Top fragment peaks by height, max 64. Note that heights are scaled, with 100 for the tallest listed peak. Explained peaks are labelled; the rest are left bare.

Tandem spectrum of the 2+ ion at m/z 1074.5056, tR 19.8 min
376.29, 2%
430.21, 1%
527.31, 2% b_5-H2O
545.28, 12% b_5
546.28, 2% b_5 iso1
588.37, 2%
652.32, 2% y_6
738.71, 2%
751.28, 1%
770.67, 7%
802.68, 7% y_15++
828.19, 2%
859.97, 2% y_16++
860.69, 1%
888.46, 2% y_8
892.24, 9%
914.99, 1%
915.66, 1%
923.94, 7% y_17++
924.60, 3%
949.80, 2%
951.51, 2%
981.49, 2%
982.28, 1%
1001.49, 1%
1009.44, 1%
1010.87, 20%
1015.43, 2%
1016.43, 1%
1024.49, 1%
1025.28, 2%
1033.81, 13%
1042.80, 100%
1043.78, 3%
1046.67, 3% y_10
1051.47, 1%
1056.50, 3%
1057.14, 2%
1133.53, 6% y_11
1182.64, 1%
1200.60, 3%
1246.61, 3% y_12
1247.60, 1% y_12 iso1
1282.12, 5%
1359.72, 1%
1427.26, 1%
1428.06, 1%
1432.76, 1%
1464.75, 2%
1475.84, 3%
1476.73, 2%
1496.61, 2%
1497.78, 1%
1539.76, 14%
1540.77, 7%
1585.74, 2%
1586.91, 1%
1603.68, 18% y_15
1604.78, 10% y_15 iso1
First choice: SVDKDPM[+15.9949]LLSGTHVM[+15.9949]EGSGR [99%]
Formula: C87H146N26O33S2; Theoretical neutral mass: 2146.9987 Da; Precursor error: -1.0 ppm; Bond coverage: 8 of 19; Observed mass: 2146.997 Da; Stretches of unproven order: S1-D3, P6-L8, G11-T12, H13-V14, M15-R20

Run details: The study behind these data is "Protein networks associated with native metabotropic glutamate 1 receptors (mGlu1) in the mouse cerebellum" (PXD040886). This sample is of Mus musculus origin. Cerebellar P2 fractions solubilized in deoxycholate/NP-40/SDS, immunoprecipitated with anti-mGlu1α antibodies on Protein-A Dynabeads, short SDS-PAGE, in-gel trypsin digestion; nano-LC C18, LTQ Orbitrap XL, data-dependent top-10 CID, Sequest search. Proteins were subjected to digestion with trypsin. The fragmentation method was CID. MS2 resolution: low (0.5 m/z tolerance).